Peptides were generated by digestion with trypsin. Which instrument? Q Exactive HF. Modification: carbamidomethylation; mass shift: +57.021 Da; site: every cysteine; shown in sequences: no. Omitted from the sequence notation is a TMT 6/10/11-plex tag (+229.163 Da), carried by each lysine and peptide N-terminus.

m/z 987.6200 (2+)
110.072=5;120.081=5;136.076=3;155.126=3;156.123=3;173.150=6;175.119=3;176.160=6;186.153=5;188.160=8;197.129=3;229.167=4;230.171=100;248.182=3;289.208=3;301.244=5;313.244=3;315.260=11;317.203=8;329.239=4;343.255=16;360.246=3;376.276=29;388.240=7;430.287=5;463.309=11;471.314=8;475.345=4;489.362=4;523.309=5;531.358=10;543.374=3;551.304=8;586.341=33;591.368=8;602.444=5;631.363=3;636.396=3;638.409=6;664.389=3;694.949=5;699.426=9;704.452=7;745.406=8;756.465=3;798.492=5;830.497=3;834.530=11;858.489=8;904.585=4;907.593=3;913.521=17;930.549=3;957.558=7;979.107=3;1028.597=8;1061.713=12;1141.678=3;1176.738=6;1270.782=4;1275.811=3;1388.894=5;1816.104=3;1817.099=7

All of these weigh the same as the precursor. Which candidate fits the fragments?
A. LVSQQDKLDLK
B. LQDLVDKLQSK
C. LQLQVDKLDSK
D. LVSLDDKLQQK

LQDLVDKLQSK, listed as B.

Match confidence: very strong
Matched peaks:
ion	m/z
whole tag	230.171
b3	586.341
y1	376.276
b6	913.521
b1	343.255
y5	1061.713
a1	315.260
y2	463.309
y5^2+	531.358
b4	699.426
b2	471.314
y3	591.368
y4	704.452
y7^2+	638.409
y6	1176.738
b5	798.492
y8^2+	694.949
y8	1388.894
b7	1270.782
prec-NH3^2+	979.107
y7	1275.811
b9^2+	756.465